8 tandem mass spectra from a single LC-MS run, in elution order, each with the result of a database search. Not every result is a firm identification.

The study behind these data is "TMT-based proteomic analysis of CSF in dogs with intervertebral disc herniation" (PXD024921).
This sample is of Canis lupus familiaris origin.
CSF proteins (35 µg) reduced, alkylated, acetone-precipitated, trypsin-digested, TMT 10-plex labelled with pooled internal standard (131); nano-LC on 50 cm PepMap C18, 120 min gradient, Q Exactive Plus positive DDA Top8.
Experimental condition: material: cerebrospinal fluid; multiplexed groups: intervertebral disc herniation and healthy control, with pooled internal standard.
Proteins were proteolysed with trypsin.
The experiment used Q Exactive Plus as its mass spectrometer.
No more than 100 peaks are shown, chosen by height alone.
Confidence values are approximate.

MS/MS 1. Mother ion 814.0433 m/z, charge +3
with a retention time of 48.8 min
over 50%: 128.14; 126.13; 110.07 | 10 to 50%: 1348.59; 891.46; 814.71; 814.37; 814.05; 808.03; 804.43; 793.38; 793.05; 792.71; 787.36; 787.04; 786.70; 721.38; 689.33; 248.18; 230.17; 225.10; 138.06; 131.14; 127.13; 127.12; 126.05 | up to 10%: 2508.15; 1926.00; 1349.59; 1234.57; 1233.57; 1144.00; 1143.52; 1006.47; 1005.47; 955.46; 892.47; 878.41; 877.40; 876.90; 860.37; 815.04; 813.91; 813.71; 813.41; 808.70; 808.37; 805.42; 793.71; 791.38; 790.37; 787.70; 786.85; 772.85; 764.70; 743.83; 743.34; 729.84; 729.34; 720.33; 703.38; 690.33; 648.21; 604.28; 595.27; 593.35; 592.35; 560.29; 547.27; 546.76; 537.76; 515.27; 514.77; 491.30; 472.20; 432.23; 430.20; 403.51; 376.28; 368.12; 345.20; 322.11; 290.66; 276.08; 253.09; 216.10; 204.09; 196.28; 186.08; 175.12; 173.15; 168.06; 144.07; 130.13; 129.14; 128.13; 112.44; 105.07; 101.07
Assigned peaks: 491.30: y2+ +K[+229.1629]D, 592.35: y3+ +T, 721.38: y4+ +E, 955.46: y6+ +SM[+15.9949], 546.76: y7++ +H, 604.28: y8++ +D, 345.20: b1+ +[+229.1629]-D, 432.23: b2+ +S, 560.29: b3+ +Q, 689.33: b4+ +E, 790.37: b5+ +T, 877.40: b6+ +S, 1005.47: b7+ +Q, 1233.57: b9+ +LD, 1348.59: b10+ +D, 743.34: b11++ +H, 786.85: b12++ +S, 860.37: b13++ +M[+15.9949], 703.38: y4-H2O+, 804.43: y5-CH4SO+, 891.46: y6-CH4SO+, 514.77: y7-CH4SO++, 537.76: y7-H2O++, 595.27: y8-H2O++, 792.71: parent-CH4SO+++, 808.03: parent-H2O+++, 814.05: parent+++, 216.10: internal SQ, 225.10: internal HS, 253.09: internal DH, 368.12: internal DDH, 472.20: internal QLDD, 101.07: imm Q, 110.07: imm H, 230.17: tag ion, 126.13: reporter, 127.12: reporter, 127.13: reporter, 128.13: reporter, 128.14: reporter, 129.14: reporter, 130.13: reporter, 131.14: reporter, 515.27: y7-CH4SO++ isotope, 547.27: y7++ isotope, 593.35: y3+ isotope, 690.33: b4+ isotope, 743.83: b11++ isotope, 793.05: parent-CH4SO+++ isotope, 793.38: parent-CH4SO+++ 2nd isotope, 793.71: parent-CH4SO+++ 3rd isotope, 808.37: parent-H2O+++ isotope, 808.70: parent-H2O+++ 2nd isotope, 814.37: parent+++ isotope, 814.71: parent+++ 2nd isotope, 815.04: parent+++ 3rd isotope, 1006.47: b7+ isotope, 1234.57: b9+ isotope, 1349.59: b10+ isotope
Leading candidate: [+229.1629]-DSQETSQLDDHSM[+15.9949]ETK[+229.1629]D (near certain)
Elemental formula: C92[13C]8H160N24[15N]2O42S
Explained intensity: 78%
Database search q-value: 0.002
Species: Canis lupus
Neutral mass: 2439.108 Da
Order not fixed by the main ion series: L8-D9, K16-D17

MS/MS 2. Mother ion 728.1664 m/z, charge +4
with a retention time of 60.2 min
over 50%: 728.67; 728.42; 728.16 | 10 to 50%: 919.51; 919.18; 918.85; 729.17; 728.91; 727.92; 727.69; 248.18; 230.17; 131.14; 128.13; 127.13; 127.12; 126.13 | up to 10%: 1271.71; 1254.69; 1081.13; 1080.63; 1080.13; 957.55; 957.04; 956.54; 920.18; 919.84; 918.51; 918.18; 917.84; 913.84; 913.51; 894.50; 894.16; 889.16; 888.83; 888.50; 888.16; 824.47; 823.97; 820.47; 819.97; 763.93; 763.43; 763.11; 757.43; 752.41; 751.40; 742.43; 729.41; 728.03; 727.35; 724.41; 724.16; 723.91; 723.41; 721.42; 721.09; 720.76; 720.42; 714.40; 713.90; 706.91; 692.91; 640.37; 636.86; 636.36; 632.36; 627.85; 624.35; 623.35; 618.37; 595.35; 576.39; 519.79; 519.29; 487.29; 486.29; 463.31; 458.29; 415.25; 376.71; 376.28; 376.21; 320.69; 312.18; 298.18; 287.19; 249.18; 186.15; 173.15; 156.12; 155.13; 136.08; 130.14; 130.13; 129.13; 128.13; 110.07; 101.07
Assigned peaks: 376.28: y1+ +K[+229.1629], 463.31: y2+ +S, 576.39: y3+ +L, 1271.71: y9+, 636.36: y9++, 692.91: y10++ +L, 742.43: y11++ +V, 823.97: y12++ +Y, 1254.69: y9-NH3+, 627.85: y9-NH3++, 956.54: y15-H2O++, 723.41: parent-NH3++++, 101.07: imm Q, 110.07: imm H, 136.08: imm Y, 230.17: tag ion, 126.13: reporter, 127.12: reporter, 127.13: reporter, 128.13: reporter, 128.13: reporter, 129.13: reporter, 130.13: reporter, 130.14: reporter, 131.14: reporter, 636.86: y9++ isotope, 824.47: y12++ isotope, 957.04: y15-H2O++ isotope, 957.55: y15-H2O++ 2nd isotope
Leading candidate: [+229.1629]-ARGQAHQPSVYVLPPSREELSK[+229.1629] with an M+2 precursor (likely); else [+229.1629]-ARGQ[+0.9840]AHQPSVYVLPPSREELSK[+229.1629] with an M+1 precursor (long shot)
Neutral mass: 2908.636 Da (M+2 peak)

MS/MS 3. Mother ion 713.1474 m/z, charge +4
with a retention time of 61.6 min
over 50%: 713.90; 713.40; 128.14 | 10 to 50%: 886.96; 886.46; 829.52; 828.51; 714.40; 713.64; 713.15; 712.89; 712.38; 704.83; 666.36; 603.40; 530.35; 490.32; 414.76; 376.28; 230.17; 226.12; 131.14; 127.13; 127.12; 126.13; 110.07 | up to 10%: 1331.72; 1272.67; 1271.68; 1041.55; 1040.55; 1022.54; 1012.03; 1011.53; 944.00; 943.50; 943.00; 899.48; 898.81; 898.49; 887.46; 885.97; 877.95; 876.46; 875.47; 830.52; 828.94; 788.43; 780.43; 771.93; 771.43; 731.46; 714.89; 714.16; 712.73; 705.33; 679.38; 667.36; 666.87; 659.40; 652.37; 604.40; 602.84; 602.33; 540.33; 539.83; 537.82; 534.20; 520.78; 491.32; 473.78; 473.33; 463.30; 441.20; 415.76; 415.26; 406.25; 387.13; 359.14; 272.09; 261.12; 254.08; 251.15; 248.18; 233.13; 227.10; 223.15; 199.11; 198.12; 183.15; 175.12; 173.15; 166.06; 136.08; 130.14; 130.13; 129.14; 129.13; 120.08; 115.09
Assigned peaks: 376.28: y1+ +K[+229.1629], 490.32: y2+ +N, 603.40: y3+ +L, 731.46: y4+ +Q, 828.51: y5+ +P, 414.76: y5++, 539.83: y7++ +LH, 473.78: b4++, 537.82: b5++ +Q, 602.33: b6++ +E, 1331.72: b7+ +Q, 666.36: b7++, 714.89: b8++ +P, 771.43: b9++ +I, 828.94: b10++ +N[+0.9840], 886.46: b11++ +D, 943.00: b12++ +L, 1011.53: b13++ +H, 406.25: y5-NH3++, 713.15: parent++++, 198.12: internal QP-CO, 223.15: internal LH-CO, 226.12: internal QP, 251.15: internal LH, 441.20: internal PIN[+0.9840]D, 110.07: imm H, 230.17: tag ion, 126.13: reporter, 127.12: reporter, 127.13: reporter, 128.14: reporter, 129.13: reporter, 129.14: reporter, 130.13: reporter, 130.14: reporter, 131.14: reporter, 415.26: y5++ isotope, 415.76: y5++ 2nd isotope, 491.32: y2+ isotope, 540.33: y7++ isotope, 602.84: b6++ isotope, 666.87: b7++ isotope, 667.36: b7++ 2nd isotope, 713.40: parent++++ isotope, 771.93: b9++ isotope, 829.52: y5+ isotope, 830.52: y5+ 2nd isotope, 886.96: b11++ isotope, 887.46: b11++ 2nd isotope, 943.50: b12++ isotope, 944.00: b12++ 2nd isotope, 1012.03: b13++ isotope
Leading candidate: [+229.1629]-TEK[+229.1629]EQEQPIN[+0.9840]DLHPQLNK[+229.1629] (near certain)
Elemental formula: C116[13C]12H208N29[15N]3O40
Explained intensity: 61%
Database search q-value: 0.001
Species: Canis lupus
Neutral mass: 2848.560 Da
Order not fixed by the main ion series: T1-E4

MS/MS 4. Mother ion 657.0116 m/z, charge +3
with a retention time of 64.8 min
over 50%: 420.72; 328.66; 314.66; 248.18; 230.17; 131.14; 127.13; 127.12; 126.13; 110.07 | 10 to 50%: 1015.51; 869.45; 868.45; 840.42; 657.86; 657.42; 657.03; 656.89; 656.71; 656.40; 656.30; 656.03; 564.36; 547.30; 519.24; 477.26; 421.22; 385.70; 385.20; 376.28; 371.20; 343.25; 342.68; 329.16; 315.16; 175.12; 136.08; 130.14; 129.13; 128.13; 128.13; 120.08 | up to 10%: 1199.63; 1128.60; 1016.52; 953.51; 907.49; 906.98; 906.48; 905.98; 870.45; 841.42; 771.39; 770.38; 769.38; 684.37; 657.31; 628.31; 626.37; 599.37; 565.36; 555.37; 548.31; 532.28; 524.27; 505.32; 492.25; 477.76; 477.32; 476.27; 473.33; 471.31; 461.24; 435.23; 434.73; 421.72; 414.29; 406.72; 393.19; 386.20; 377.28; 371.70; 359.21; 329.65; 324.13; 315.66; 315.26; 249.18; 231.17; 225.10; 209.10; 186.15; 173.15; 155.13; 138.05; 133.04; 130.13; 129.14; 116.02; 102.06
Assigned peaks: 175.12: y1+ +R, 476.27: y4+ +VMA, 547.30: y5+ +A, 684.37: y6+ +H, 342.68: y6++, 771.39: y7+ +S, 868.45: y8+ +P, 434.73: y8++, 1015.51: y9+ +F, 1128.60: y10+ +L, 1199.63: y11+ +A, 359.21: b1+ +[+229.1629]-E, 519.24: b2+ +C[+57.0215], 328.66: b3++ +H, 769.38: b4+ +L, 385.20: b4++, 840.42: b5+ +A, 420.72: b5++, 953.51: b6+ +L, 477.26: b6++, 628.31: a3+, 209.10: internal HA, 225.10: internal SH, 393.19: internal PSHA, 102.06: imm E, 110.07: imm H, 120.08: imm F, 133.04: imm C(cam), 230.17: tag ion, 126.13: reporter, 127.12: reporter, 127.13: reporter, 128.13: reporter, 128.13: reporter, 129.13: reporter, 129.14: reporter, 130.13: reporter, 130.14: reporter, 131.14: reporter, 231.17: tag ion isotope, 329.16: b3++ isotope, 329.65: b3++ 2nd isotope, 385.70: b4++ isotope, 386.20: b4++ 2nd isotope, 421.22: b5++ isotope, 421.72: b5++ 2nd isotope, 435.23: y8++ isotope, 477.76: b6++ isotope, 548.31: y5+ isotope, 770.38: b4+ isotope, 841.42: b5+ isotope, 869.45: y8+ isotope, 870.45: y8+ 2nd isotope, 1016.52: y9+ isotope
Leading candidate: [+229.1629]-EC[+57.0215]HLALFPSHAVMAR with an M+1 precursor (near certain)
Elemental formula: C84[13C]4H139N24[15N]O22S2
Explained intensity: 68%
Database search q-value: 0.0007
Neutral mass: 1968.013 Da (M+1 peak)
Order not fixed by the main ion series: V12-A14

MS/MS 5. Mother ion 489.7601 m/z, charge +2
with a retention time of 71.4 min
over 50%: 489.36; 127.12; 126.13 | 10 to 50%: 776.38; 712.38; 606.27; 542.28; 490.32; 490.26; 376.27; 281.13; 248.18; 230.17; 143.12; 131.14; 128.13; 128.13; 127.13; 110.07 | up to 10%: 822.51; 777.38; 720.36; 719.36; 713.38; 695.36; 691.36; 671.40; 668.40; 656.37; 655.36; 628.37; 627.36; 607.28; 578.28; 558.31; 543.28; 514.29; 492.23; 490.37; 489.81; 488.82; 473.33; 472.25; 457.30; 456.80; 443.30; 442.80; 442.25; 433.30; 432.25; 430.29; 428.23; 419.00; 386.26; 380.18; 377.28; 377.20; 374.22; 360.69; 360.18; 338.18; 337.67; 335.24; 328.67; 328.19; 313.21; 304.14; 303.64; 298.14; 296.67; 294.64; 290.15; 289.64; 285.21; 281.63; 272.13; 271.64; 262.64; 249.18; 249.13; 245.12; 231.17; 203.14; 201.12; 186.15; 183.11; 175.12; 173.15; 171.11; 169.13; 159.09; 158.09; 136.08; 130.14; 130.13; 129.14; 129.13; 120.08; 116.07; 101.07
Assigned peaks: 203.14: y2+ +LA, 377.20: b1+ +[+229.1629]-M[+15.9949], 492.23: b2+ +D, 606.27: b3+ +N, 719.36: b4+ +L, 776.38: b5+ +G, 428.23: b2-CH4SO+, 542.28: b3-CH4SO+, 655.36: b4-CH4SO+, 712.38: b5-CH4SO+, 578.28: a3+, 691.36: a4+, 230.17: tag ion, 126.13: reporter, 127.12: reporter, 127.13: reporter, 128.13: reporter, 128.13: reporter, 129.13: reporter, 129.14: reporter, 130.13: reporter, 130.14: reporter, 131.14: reporter, 231.17: tag ion isotope, 543.28: b3-CH4SO+ isotope, 607.28: b3+ isotope, 656.37: b4-CH4SO+ isotope, 713.38: b5-CH4SO+ isotope, 720.36: b4+ isotope, 777.38: b5+ isotope
Leading candidate: [+229.1629]-M[+15.9949]DNLGLA (very likely)
Elemental formula: C38[13C]4H72N9[15N]O14S
Explained intensity: 55%
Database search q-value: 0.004
Species: Canis lupus
Neutral mass: 977.506 Da
Order not fixed by the main ion series: L6-A7

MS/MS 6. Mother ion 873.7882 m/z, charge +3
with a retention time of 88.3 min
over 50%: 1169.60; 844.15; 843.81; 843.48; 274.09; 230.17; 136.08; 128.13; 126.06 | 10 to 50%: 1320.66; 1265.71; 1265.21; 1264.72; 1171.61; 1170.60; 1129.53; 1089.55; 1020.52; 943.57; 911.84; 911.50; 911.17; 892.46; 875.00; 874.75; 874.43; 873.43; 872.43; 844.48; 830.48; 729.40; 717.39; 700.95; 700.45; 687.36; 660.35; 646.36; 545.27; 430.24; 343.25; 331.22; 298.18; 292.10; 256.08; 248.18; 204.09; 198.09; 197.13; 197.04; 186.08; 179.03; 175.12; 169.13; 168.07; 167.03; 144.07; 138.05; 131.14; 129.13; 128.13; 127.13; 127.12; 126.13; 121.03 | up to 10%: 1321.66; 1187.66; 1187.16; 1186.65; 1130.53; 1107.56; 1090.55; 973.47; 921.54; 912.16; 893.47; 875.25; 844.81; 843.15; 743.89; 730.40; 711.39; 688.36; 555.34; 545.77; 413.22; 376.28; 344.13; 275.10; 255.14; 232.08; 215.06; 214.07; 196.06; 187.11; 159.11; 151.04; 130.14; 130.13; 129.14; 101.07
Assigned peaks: 175.12: y1+ +R, 430.24: y4+ +PSA, 660.35: y6+ +MV, 973.47: y9+ +TPD, 343.25: b1+ +[+229.1629]-L, 555.34: b3+ +PD, 729.40: b5+ +SS, 892.46: b6+ +Y, 1020.52: b7+ +Q, 1107.56: b8+ +S, 1320.66: b10+ +VN, 413.22: y4-NH3+, 1129.53: y21-H2O++, 711.39: b5-H2O+, 1089.55: b8-H2O+, 101.07: imm Q, 136.08: imm Y, 230.17: tag ion, 126.13: reporter, 127.12: reporter, 127.13: reporter, 128.13: reporter, 128.13: reporter, 129.13: reporter, 129.14: reporter, 130.13: reporter, 130.14: reporter, 131.14: reporter, 730.40: b5+ isotope, 893.47: b6+ isotope, 1090.55: b8-H2O+ isotope, 1321.66: b10+ isotope
Leading candidate: [+229.1629]-LPDSSYQSVNIP[+15.9949]VTPDMVPSAR with an M+1 precursor (very likely)
Elemental formula: C111[13C]4H185N28[15N]O38S
Explained intensity: 29%
Neutral mass: 2618.343 Da (M+1 peak)
Order not fixed by the main ion series: P2-D3, V9-N10, I11-V13, T14-D16, M17-V18, P19-A21

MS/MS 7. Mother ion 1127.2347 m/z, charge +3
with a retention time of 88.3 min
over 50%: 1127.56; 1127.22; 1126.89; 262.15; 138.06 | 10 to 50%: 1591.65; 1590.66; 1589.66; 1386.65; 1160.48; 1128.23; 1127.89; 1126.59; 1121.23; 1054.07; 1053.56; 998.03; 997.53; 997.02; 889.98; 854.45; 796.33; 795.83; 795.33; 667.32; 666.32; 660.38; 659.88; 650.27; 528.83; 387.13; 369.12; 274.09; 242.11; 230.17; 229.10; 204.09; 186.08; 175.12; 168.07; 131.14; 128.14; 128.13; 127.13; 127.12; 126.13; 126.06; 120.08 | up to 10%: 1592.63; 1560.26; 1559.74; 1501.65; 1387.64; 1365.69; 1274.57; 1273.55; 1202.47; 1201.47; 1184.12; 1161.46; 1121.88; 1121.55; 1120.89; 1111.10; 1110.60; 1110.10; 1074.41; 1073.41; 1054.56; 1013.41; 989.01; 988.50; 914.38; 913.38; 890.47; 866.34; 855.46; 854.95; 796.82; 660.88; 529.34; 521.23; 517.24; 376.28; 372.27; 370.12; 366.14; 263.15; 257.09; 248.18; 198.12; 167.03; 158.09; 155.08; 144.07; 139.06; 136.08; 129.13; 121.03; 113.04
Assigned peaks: 175.12: y1+ +R, 262.15: y2+ +S, 521.23: y5+ +SGD, 650.27: y6+ +E, 866.34: y8+ +TD, 1013.41: y9+ +F, 1160.48: y10+ +F, 1273.55: y11+ +L, 1386.65: y12+ +L, 372.27: b2++ +[+229.1629]-K[+229.1629]R, 528.83: b5++ +PTD, 659.88: b7++ +FD, 854.45: b11++, 889.98: b12++ +A, 997.02: b14++ +VD, 1053.56: b15++ +L, 1110.10: b16++ +L, 158.09: y1-NH3+, 988.50: b14-NH3++, 1120.89: parent-H2O+++, 1126.89: parent+++, 120.08: imm F, 230.17: tag ion, 126.13: reporter, 127.12: reporter, 127.13: reporter, 128.13: reporter, 128.14: reporter, 129.13: reporter, 131.14: reporter, 263.15: y2+ isotope, 529.34: b5++ isotope, 660.38: b7++ isotope, 660.88: b7++ 2nd isotope, 854.95: b11++ isotope, 855.46: b11++ 2nd isotope, 989.01: b14-NH3++ isotope, 997.53: b14++ isotope, 998.03: b14++ 2nd isotope, 1054.07: b15++ isotope, 1054.56: b15++ 2nd isotope, 1110.60: b16++ isotope, 1111.10: b16++ 2nd isotope, 1121.23: parent-H2O+++ isotope, 1121.55: parent-H2O+++ 2nd isotope, 1121.88: parent-H2O+++ 3rd isotope, 1127.22: parent+++ isotope, 1127.56: parent+++ 2nd isotope, 1127.89: parent+++ 3rd isotope, 1274.57: y11+ isotope, 1387.64: y12+ isotope
Leading candidate: [+229.1629]-K[+229.1629]RPTDFDTSSNAVDLLFFTDESGDSR with an M+1 precursor (near certain)
Elemental formula: C141[13C]8H230N36[15N]2O51
Explained intensity: 60%
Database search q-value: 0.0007
Neutral mass: 3378.682 Da (M+1 peak)
Order not fixed by the main ion series: K1-R2, P3-D5, F6-D7, T8-N11, V13-D14, T19-D20, S22-D24

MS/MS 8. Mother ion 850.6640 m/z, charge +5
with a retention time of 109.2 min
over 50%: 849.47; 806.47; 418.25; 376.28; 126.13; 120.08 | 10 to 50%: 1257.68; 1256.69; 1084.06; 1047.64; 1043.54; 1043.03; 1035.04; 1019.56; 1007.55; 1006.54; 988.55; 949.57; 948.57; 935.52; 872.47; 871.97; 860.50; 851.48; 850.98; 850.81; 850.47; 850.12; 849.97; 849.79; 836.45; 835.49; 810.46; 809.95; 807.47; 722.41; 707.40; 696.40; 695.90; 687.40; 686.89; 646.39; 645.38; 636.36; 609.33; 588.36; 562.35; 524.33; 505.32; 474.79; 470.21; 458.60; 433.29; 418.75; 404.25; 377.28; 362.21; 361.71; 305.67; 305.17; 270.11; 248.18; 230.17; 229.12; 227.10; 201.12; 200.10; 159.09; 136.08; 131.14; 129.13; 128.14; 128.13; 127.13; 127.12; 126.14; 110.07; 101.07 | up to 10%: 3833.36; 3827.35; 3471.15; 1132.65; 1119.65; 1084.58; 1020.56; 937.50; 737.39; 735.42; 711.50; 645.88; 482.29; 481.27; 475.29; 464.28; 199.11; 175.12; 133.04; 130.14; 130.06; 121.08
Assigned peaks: 376.28: y1+ +K[+229.1629], 562.35: y2+ +W, 806.47: y4+ +PF, 935.52: y5+ +E, 1006.54: y6+ +A, 1119.65: y7+ +L, 1256.69: y8+ +H, 871.97: y12++, 1043.03: y15++ +NNN, 481.27: b2+ +[+229.1629]-NH, 609.33: b3+ +Q, 305.17: b3++, 722.41: b4+ +L, 361.71: b4++, 835.49: b5+ +L, 418.25: b5++, 948.57: b6+ +I, 474.79: b6++, 1047.64: b7+ +V, 524.33: b7++, 588.36: b8++ +Q, 645.38: b9++ +N, 695.90: b10++ +T, 809.95: b12++ +VE, 1043.54: b25+++, 988.55: y6-H2O+, 1084.06: y16-NH3++, 686.89: b10-H2O++, 199.11: internal PE-CO, 200.10: internal AQ, 201.12: internal TV, 227.10: internal PE, 229.12: internal VE, 737.39: internal PEFLHL, 101.07: imm Q, 110.07: imm H, 120.08: imm F, 159.09: imm W, 230.17: tag ion, 126.13: reporter, 126.14: reporter, 127.12: reporter, 127.13: reporter, 128.13: reporter, 128.14: reporter, 129.13: reporter, 130.14: reporter, 131.14: reporter, 121.08: imm F isotope, 305.67: b3++ isotope, 362.21: b4++ isotope, 377.28: y1+ isotope, 418.75: b5++ isotope, 475.29: b6++ isotope, 645.88: b9++ isotope, 696.40: b10++ isotope, 807.47: y4+ isotope, 872.47: y12++ isotope, 949.57: b6+ isotope, 1007.55: y6+ isotope
Leading candidate: [+229.1629]-NHQLLIVQNTVEVAQFVNNNPEFLHLAEPFWK[+229.1629] with an M+2 precursor (very likely)
Elemental formula: C192[13C]8H302N48[15N]2O52
Explained intensity: 68%
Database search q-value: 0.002
Neutral mass: 4248.284 Da (M+2 peak)
Order not fixed by the main ion series: N1-H2, V11-E12, V13-V17, P21-L24, P29-F30